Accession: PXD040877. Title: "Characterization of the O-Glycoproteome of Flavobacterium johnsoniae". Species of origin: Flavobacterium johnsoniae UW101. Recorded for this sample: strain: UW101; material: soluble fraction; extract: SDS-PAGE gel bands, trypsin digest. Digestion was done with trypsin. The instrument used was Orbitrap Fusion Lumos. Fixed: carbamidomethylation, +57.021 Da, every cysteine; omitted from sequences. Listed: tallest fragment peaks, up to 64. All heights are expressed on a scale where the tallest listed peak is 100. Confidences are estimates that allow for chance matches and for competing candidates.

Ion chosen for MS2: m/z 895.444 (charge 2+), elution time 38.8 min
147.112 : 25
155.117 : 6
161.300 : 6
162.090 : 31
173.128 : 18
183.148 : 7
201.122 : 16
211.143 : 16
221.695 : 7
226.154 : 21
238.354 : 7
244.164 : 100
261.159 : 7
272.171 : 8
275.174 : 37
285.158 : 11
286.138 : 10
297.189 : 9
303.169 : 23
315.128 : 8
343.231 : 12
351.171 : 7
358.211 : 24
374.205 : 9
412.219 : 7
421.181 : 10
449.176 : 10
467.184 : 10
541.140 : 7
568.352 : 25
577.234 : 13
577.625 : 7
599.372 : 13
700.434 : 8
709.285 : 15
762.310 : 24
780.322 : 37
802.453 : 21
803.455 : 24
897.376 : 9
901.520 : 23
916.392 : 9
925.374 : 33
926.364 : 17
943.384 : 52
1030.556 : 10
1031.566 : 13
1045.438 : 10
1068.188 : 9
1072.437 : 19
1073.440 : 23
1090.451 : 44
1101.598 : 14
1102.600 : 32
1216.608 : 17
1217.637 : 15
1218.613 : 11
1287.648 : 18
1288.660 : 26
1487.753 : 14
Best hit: [Acetyl]-ETGHQNAYFPLFVPK
Assignment confidence: more likely than not
Labelled peaks:
147.11: y1
244.16: y2
343.23: y3
700.43: y6
467.18: b4
709.29: b6
780.32: b7
943.38: b8
1090.45: b9
226.15: y2-H2O
449.18: b4-H2O
577.23: b5-H2O
762.31: b7-H2O
925.37: b8-H2O
926.36: b8-NH3
1072.44: b9-H2O
183.15: internal-PL-CO
211.14: internal-PL
261.16: internal-LF
358.21: internal-FPL
1073.44: b9-H2O M+1